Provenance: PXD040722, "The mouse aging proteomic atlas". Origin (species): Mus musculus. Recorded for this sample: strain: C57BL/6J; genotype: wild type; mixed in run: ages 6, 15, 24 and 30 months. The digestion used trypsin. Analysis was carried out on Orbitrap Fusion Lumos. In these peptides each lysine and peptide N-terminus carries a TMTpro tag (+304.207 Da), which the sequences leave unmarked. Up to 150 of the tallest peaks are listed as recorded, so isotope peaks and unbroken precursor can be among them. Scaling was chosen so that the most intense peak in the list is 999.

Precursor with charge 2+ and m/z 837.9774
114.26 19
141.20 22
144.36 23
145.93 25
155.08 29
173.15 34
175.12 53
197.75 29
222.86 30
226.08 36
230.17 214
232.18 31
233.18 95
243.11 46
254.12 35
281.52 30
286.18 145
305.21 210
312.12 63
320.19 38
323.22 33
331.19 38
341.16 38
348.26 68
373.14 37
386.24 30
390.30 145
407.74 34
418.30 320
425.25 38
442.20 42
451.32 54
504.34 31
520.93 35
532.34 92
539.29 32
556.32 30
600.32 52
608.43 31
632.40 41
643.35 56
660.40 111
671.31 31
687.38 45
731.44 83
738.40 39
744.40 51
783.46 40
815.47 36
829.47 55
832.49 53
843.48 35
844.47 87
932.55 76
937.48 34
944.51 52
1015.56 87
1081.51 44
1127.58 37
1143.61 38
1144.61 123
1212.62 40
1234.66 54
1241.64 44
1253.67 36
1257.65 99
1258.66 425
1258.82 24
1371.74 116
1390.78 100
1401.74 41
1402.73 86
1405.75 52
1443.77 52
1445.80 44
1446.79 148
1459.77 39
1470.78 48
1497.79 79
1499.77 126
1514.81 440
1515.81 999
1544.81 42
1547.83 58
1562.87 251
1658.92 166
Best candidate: LNQATVTSNRPGL
How sure: 99%
PTMs: only the fixed ones
Elemental formula: C65[13C]7H124N20[15N]2O23
Calculated monoisotopic mass: 1673.9385 Da
Mass error: +1.0 ppm
Bond coverage: 9 of 12
Precursor neutral mass: 1673.940 Da
Termini: one end was not made by the enzyme
Assignments: y3 +PGL = 286.18 | y5 +NR = 556.32 | y6 +S = 643.35 | y7 +T = 744.40 | y8 +V = 843.48 | y9 +T = 944.51 | y10 +A = 1015.56 | y11 +Q = 1143.61 | y12 +N = 1257.65 | b1 +L = 418.30 | b2 +N = 532.34 | b3 +Q = 660.40 | b4 +A = 731.44 | b5 +T = 832.49 | y4-NH3 = 425.25 | y5-NH3 = 539.29 | a1 = 390.30 | a2 = 504.34 | a3 = 632.40 | p-NH3++ = 829.47 | cleaved tag = 305.21